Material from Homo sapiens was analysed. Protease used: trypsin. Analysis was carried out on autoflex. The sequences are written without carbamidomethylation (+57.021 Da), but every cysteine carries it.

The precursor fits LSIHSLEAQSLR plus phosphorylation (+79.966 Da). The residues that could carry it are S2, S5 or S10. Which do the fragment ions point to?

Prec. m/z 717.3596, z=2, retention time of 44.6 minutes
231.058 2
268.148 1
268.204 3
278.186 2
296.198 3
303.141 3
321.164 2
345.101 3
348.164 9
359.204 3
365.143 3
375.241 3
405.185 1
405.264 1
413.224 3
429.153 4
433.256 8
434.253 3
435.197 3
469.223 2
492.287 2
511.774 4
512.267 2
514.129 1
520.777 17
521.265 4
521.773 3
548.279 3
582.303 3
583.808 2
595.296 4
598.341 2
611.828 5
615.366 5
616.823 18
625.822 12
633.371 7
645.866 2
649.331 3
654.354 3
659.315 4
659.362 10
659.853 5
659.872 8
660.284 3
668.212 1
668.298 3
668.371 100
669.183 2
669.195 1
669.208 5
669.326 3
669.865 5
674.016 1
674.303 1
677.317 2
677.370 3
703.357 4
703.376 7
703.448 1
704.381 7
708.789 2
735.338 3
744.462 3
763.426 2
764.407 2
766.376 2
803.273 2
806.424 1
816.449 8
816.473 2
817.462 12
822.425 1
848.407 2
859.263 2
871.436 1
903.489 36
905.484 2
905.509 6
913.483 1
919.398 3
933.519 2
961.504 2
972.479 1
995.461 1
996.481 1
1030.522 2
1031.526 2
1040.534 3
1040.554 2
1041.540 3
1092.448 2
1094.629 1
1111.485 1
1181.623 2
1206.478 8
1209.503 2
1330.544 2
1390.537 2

The site that agrees with y9^2 at 520.777, y8 at 903.489 and y9 at 1040.554 is S2 and not S5. Fits S2, not S10: y9^2 at 520.777, y7 at 816.449 and y8 at 903.489. The modification resides on S2; written in full, LS[Phospho]IHSLEAQSLR.

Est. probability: 0.99
Annotation:
ion	m/z
b3-H3PO4	296.198
y3	375.241
b4-H3PO4	433.256
y9-H2O^2	511.774
y9-NH3^2	512.267
y9^2	520.777
y11-H3PO4^2	611.828
b6-H3PO4	633.371
prec-H3PO4^2	668.371
y6	703.376
y7	816.449
y8	903.489
b9-H3PO4	961.504
y9	1040.554